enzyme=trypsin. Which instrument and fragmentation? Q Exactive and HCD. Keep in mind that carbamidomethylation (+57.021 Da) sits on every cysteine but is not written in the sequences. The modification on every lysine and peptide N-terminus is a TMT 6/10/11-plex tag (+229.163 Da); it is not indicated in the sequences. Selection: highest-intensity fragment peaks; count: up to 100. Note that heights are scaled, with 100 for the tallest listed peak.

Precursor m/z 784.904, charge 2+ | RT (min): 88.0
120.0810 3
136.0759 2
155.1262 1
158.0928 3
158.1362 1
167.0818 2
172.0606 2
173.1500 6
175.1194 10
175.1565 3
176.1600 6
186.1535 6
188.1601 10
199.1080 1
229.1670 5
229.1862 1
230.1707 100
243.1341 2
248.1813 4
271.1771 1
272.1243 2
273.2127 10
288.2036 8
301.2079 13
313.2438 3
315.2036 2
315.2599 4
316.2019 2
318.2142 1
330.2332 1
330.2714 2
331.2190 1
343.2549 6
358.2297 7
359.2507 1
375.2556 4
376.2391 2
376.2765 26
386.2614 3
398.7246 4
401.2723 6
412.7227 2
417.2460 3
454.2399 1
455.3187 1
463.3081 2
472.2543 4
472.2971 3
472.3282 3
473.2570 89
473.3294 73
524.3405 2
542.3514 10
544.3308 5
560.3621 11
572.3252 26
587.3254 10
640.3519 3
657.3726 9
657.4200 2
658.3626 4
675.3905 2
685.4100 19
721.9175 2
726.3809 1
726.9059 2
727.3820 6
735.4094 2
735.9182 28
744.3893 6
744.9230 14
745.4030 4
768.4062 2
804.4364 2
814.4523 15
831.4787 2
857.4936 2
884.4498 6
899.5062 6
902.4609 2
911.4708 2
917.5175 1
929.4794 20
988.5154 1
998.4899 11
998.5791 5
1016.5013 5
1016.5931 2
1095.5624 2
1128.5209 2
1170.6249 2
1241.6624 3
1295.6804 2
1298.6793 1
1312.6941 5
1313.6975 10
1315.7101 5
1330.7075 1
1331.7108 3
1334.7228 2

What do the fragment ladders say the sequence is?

The precursor, m/z 784.904 with charge state 2+, has neutral mass 1567.793 Da.

The b ladder begins at 1.007 (a proton) and is read from the N-terminus:
b1 301.2079: +300.2006 = A with the terminal +229.16
b2 358.2297: +57.0218 = G
b3 473.2570: +115.0273 = D
b4 572.3252: +99.0682 = V
b5 685.4100: +113.0848 = L/I
b6 814.4523: +129.0423 = E
b7 929.4794: +115.0271 = D
Between the last b ion and the whole peptide (MH+ - H2O): 621.31 = an unread stretch

That gives AGDVLED<gap 621.31>; these steps do not settle the rest. Any L could be I.

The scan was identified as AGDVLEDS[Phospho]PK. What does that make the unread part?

621.31: S[Phospho]PK[TMT6plex], 621.309 by calculation
Total: 1567.790 Da calculated, 1567.793 Da from the precursor.

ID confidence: 99%
Peak identities: 376.2765 -> y1 +K, 473.3294 -> y2 +P, 301.2079 -> b1 +A, 358.2297 -> b2 +G, 473.2570 -> b3 +D, 572.3252 -> b4 +V, 685.4100 -> b5 +L, 814.4523 -> b6 +E, 929.4794 -> b7 +D, 359.2507 -> y1-NH3, 455.3187 -> y2-H2O, 542.3514 -> y3-H3PO4, 657.3726 -> y4-H3PO4, 899.5062 -> y6-H3PO4, 998.5791 -> y7-H3PO4, 1170.6249 -> y9-H3PO4, 911.4708 -> b7-H2O, 1095.5624 -> b9-H3PO4, 273.2127 -> a1, 330.2332 -> a2, 544.3308 -> a4, 735.9182 -> precursor-H3PO4++, 243.1341 -> int(LE), 272.1243 -> int(GDV), 230.1707 -> tag ion